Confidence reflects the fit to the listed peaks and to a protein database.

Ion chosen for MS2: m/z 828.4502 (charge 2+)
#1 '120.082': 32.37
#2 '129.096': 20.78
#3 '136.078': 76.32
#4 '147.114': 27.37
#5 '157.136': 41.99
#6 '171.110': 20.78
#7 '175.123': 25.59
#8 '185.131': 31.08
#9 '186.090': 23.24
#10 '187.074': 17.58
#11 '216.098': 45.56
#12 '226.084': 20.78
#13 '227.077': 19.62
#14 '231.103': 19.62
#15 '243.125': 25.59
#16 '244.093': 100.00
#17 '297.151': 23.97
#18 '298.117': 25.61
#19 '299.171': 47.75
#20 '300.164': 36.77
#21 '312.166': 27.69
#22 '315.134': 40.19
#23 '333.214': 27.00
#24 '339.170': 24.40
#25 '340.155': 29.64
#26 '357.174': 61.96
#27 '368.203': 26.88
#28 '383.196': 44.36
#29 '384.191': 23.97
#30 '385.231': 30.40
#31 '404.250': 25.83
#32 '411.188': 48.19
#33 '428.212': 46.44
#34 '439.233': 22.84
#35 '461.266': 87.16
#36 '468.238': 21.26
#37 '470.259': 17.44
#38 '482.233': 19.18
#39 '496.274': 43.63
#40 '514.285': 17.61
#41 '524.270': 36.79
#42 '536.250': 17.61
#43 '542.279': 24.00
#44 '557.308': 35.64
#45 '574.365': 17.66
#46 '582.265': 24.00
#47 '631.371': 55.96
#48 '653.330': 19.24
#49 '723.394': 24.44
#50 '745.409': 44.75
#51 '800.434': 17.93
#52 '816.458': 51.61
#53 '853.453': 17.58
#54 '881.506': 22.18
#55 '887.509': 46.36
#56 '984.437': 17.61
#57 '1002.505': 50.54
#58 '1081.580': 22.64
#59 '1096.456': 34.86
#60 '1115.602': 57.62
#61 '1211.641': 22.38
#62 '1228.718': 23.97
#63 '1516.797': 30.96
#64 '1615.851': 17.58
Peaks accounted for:
147.114: y1
333.214: y3
404.250: y4
461.266: y5
574.365: y6
631.371: y7
745.409: y8
816.458: y9
887.509: y10
1002.505: y11
1115.602: y12
185.131: b2
299.171: b3
428.212: b4
1211.641: y13-NH3
411.188: b4-NH3
524.270: b5-NH3
157.136: a2
216.098: internal GAS
357.174: internal NEL
470.259: internal NELL
Plausible peptides: {"LANELLDAANGLGASVK": 0.99}
Modified residues: none
Monoisotopic mass: 1654.8890 Da
Precursor mass error: -1.9 ppm
Intensity explained: 42%
Backbone bonds with an ion: 14 of 16
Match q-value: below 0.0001
Protein: Small ribosomal subunit protein uS7 (rpsG, Q8NT20)
Position in protein: 119-135
Precursor neutral mass: 1654.886 Da

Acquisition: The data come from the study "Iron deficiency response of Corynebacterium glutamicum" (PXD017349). The sample derives from Corynebacterium glutamicum ATCC 13032. Cells disrupted by bead beating; soluble proteins digested in solution with trypsin; ultrafiltered through a 10 kDa filter; nanoLC-MS/MS shotgun (DDA) and SWATH-MS on a TripleTOF 6600. The protein sample was treated with trypsin for digestion. The data come from TripleTOF 6600.